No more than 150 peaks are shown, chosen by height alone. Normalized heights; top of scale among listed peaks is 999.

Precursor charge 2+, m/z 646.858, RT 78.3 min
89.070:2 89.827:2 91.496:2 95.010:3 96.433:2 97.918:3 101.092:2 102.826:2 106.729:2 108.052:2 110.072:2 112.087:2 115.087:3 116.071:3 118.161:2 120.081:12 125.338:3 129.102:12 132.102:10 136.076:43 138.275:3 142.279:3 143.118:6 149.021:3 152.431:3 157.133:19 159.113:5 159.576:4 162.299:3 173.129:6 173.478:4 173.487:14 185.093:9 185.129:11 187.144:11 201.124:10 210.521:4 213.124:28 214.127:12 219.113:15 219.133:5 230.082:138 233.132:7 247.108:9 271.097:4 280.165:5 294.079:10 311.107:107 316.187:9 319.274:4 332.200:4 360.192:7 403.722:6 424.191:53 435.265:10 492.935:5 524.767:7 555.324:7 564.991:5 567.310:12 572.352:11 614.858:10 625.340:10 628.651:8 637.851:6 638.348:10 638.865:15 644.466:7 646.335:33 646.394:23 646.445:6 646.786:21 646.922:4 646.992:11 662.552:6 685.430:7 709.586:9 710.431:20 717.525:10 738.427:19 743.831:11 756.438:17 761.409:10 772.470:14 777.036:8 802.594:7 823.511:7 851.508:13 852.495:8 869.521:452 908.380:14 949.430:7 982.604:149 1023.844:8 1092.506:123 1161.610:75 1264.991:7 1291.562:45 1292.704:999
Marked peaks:
y1 +L	132.102
y5	572.352
y6 +I	685.430
y7 +S	772.470
y8 +P	869.521
y8(2+)	435.265
y9 +I	982.604
b2 +YM(ox)	311.107
b3 +I	424.191
b9(2+)	524.767
b10 +I	1161.610
y5-NH3	555.324
y8-H2O	851.508
y8-NH3	852.495
b2-CH4SO	247.108
b3-CH4SO	360.192
precursor-CH4SO(2+)	614.858
precursor-H2O(2+)	637.851
precursor-NH3(2+)	638.348
precursor	1292.704
internal PSIRNG	625.340
immonium R-NH3	112.087
immonium Y	136.076
Likeliest peptide: YM(ox)IPSIRNGIL, very high
Modified residues: oxidation on M2
Formula: C58H97N15O16S
Monoisotopic mass: 1291.6958 Da
Explained intensity: 69%
Cleavages seen: 7 of 10
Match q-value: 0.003
Taxon: Homo sapiens
Measured neutral mass: 1291.701 Da
Stretches of unproven order: Y1-M2, R7-G9

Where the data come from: Organism: Homo sapiens. Sample details: run type: fraction series; strain: SK-N-MC expressing HLA-A*02:01; material: cells; health: Ewing sarcoma; treatment: untreated; extract: HLA class I peptides (bb7.2 immunoprecipitation); fraction: 2. Measurement was carried out with no protease digestion. Recorded on Orbitrap Fusion.